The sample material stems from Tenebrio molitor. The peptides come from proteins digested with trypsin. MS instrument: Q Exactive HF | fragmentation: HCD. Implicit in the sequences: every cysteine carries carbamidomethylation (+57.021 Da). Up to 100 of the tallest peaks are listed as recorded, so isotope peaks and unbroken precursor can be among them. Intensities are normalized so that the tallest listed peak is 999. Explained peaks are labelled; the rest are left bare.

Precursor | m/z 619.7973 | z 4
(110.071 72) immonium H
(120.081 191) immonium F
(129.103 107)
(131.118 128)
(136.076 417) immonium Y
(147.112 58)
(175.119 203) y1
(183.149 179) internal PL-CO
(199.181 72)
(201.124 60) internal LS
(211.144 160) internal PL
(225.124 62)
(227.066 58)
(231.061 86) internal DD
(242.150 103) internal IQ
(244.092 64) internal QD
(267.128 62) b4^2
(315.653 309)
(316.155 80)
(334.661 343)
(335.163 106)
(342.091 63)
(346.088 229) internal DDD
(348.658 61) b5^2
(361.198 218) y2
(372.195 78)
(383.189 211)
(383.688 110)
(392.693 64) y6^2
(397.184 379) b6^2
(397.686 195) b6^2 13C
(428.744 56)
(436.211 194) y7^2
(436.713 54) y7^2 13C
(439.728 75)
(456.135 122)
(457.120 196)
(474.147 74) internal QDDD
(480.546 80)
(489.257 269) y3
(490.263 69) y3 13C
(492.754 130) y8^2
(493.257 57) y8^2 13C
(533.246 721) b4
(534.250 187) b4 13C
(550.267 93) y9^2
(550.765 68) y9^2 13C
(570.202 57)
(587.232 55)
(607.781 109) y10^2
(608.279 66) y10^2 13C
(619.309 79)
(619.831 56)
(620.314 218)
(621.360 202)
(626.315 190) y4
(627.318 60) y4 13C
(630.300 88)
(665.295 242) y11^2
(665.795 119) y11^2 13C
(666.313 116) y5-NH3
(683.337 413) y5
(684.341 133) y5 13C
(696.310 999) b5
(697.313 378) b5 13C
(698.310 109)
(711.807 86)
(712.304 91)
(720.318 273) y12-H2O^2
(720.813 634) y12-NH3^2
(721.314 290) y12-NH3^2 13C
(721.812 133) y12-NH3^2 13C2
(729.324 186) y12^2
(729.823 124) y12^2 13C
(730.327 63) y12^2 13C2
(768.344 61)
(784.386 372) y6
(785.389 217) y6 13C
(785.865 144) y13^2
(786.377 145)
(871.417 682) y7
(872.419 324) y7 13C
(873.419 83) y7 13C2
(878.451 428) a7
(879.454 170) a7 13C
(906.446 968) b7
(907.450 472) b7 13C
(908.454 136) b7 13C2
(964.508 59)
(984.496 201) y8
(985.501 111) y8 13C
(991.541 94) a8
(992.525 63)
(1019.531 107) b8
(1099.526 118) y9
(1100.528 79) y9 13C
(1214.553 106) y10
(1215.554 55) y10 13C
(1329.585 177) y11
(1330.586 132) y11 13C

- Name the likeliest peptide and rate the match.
  FRNDYPLIQDDDLSTGHQWR
P(correct): 99%
Alternative assignments: none

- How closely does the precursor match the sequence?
  Theoretical m/z = 619.7965, thus error = +1.4 ppm.

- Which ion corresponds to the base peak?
  That peak, m/z 696.310, is b5: the first 5 residues (FRNDY), charge 1+.

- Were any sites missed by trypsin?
  The number of missed sites is 1: after R2.